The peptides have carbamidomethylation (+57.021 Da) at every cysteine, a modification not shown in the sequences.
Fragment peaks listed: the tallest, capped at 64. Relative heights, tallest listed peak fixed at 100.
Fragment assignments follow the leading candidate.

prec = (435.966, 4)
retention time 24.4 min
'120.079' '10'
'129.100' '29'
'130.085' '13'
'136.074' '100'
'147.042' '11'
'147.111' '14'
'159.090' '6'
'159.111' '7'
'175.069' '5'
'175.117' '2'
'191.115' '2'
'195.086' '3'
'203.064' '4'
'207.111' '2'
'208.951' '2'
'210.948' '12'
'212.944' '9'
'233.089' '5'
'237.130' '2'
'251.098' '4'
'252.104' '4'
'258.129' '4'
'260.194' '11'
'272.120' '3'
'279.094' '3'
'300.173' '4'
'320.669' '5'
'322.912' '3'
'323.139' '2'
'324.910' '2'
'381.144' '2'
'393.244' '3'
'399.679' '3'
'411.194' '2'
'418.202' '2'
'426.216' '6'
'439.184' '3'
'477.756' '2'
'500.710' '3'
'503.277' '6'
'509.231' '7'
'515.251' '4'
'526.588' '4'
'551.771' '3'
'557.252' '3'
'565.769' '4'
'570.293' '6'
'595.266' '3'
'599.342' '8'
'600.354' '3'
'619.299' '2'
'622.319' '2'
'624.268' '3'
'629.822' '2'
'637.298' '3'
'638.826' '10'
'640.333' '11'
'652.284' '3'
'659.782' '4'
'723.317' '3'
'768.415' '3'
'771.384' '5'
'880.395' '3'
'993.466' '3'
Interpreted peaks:
147.11 → y1
260.19 → y2
503.28 → y4
640.33 → y5
320.67 → y5(2+)
768.42 → y6
477.76 → y7(2+)
570.29 → y9(2+)
638.83 → y10(2+)
426.22 → y10(3+)
526.59 → y13(3+)
279.09 → b2
129.10 → y1-H2O
130.09 → y1-NH3
622.32 → y5-H2O
629.82 → y10-H2O(2+)
251.10 → a2
175.07 → internal DS-CO
195.09 → internal HG
203.06 → internal DS
237.13 → internal VH
252.10 → internal HN
323.14 → internal HGQ
381.14 → internal HNE
136.07 → immonium Y
159.09 → immonium W
Peptide: YDSVHGQWKHNELK
Confidence: very high, 99%
Alternatives: none
Modifications: none
Elemental formula: C78H113N23O23
Calculated monoisotopic mass: 1739.8380 Da
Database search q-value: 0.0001
Neutral mass: 1739.835 Da
Residues whose order the peaks leave open: S3-V4, G6-Q7, N11-E12

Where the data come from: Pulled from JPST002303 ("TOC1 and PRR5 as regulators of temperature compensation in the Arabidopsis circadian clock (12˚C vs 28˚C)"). The origin of the sample is Arabidopsis thaliana. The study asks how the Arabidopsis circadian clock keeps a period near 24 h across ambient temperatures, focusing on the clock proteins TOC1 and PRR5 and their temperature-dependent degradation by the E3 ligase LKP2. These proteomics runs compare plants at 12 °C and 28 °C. The peptides result from digestion with trypsin. Fragment spectra were generated by HCD and measured on Orbitrap Exploris 480.